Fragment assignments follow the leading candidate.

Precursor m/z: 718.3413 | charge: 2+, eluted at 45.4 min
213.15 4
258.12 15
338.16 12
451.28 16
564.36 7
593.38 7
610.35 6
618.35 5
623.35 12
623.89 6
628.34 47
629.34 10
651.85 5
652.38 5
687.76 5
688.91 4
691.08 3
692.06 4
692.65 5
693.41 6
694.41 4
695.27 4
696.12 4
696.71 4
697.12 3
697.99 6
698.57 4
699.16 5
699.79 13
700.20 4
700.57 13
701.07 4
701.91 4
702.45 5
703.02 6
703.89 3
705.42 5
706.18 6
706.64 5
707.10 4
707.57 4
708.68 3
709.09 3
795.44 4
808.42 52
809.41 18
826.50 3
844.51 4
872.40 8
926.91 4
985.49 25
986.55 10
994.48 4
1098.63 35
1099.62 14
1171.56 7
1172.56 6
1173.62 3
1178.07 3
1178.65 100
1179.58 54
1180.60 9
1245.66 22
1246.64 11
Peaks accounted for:
338.16 → y3+ +FGD
451.28 → y4+ +L
564.36 → y5+ +I
693.41 → y6+ +E
808.42 → y7+ +D
994.48 → y8+ +W
1178.65 → y10+ +PS
258.12 → b3+ +SAV
628.34 → b6+ +PSW
872.40 → b8+ +DE
985.49 → b9+ +I
1098.63 → b10+ +L
1245.66 → b11+ +F
610.35 → b6-H2O+
629.34 → b6+ 13C
809.41 → y7+ 13C
986.55 → b9+ 13C
1099.62 → b10+ 13C
1179.58 → y10+ 13C
1246.64 → b11+ 13C
Potential peptides: {"SAVPSWDEILFGD": "very high, 99%"}
Chemical formula: C66H94N14O22
Mass error: +0.9 ppm
Backbone bonds with an ion: 8 of 12
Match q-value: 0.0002
Source protein: DUF3071 domain-containing protein (Blon_0968, B7GQI7)

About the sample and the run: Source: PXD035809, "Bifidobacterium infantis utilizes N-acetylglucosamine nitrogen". The study's record names Bifidobacterium longum subsp. infantis and Bifidobacterium longum subsp. infantis ATCC 15697 = JCM 1222 = DSM 20088. Recorded for this sample: strain: ATCC 15697 (UMA 272); material: cells; medium: modified MRS with L-cysteine 0.03% only; time: mid-exponential phase. Digestion was done with trypsin. Note that the instrument was Orbitrap Fusion. Fragments were measured at unit resolution, so match them within 0.5 m/z.